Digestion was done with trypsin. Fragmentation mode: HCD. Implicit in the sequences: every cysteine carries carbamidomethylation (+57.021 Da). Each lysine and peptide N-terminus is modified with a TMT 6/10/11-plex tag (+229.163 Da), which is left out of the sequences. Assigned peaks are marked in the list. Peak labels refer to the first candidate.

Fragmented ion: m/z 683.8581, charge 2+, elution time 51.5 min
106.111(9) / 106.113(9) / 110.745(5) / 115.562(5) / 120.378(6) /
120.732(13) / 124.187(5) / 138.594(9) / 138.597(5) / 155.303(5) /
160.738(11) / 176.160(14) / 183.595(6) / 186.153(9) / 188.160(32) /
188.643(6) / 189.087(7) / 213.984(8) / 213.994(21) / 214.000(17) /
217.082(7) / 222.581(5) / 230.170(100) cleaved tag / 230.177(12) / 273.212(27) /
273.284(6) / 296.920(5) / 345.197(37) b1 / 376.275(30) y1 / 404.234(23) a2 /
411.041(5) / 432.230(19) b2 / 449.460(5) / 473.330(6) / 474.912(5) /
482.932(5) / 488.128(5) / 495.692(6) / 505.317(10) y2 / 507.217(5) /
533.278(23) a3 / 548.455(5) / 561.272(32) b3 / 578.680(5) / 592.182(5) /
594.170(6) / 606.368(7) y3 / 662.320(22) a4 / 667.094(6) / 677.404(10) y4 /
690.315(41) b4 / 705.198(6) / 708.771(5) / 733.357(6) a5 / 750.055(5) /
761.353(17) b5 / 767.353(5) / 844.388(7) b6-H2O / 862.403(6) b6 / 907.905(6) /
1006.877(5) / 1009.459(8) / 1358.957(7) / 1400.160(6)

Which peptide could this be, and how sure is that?
DSEEATEK (0.99)

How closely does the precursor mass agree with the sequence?
-0.9 ppm, based on a calculated m/z of 683.8587.